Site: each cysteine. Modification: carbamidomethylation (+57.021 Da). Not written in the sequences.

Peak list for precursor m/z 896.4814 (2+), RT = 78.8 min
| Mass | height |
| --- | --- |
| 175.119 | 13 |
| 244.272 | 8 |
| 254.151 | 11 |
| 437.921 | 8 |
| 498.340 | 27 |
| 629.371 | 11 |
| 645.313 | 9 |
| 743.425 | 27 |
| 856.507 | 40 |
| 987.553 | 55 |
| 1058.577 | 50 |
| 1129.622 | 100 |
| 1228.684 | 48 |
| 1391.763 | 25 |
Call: ASIEYVAAMLNMPLIR
Match confidence: confident, 99%
Modified residues: none
Molecular formula: C80H134N20O22S2
Calculated mass: 1790.9423 Da
Precursor error: +3.3 ppm
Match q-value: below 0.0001
Organism: Brucella abortus
Residues the ladder does not order: A1-E4, P13-I15
Fragment assignments:
175.119,y1
254.151,b3-H2O
498.340,y4
629.371,y5
645.313,b6-H2O
743.425,y6
856.507,y7
987.553,y8
1058.577,y9
1129.622,y10
1228.684,y11
1391.763,y12

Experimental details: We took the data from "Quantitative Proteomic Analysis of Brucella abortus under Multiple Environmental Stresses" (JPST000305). Origin (species): Brucella abortus. The sample: strain: 104-M; material: cells. Protein digestion was performed with trypsin. Spectra were acquired on Q Exactive.